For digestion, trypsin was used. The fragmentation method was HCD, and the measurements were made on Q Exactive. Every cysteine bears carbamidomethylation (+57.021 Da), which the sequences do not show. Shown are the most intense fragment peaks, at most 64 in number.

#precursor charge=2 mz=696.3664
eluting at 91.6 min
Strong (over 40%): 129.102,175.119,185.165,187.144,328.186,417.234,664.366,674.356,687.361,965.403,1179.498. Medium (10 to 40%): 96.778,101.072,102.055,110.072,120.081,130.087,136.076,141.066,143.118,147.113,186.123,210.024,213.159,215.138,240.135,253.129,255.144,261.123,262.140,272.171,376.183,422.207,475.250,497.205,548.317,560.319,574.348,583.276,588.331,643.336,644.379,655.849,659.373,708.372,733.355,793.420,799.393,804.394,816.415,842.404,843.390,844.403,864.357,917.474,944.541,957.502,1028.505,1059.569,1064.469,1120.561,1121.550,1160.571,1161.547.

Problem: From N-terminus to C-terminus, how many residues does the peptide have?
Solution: It has 12 residues.

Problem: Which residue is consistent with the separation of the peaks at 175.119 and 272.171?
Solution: Subtraction gives 97.052, which matches the residue mass of proline (P) (97.053).

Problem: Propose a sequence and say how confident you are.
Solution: TIASADREIYPR
Probability correct: 0.99

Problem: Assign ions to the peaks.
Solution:
417.234	y6²⁺
687.361	precursor-H2O²⁺
187.144	a2
175.119	y1
136.076	immonium Y
272.171	y2
1120.561	b10
215.138	b2
255.144	y2-NH3
1160.571	y10-NH3
548.317	y4
957.502	b9
102.055	immonium E

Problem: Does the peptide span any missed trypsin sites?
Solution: 1, after R7.

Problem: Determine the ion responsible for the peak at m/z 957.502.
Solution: The ion at m/z 957.502 is b9, corresponding to the first 9 residues (TIASADREI), charge 1+.

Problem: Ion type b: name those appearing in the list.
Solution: b2, b9 and b10.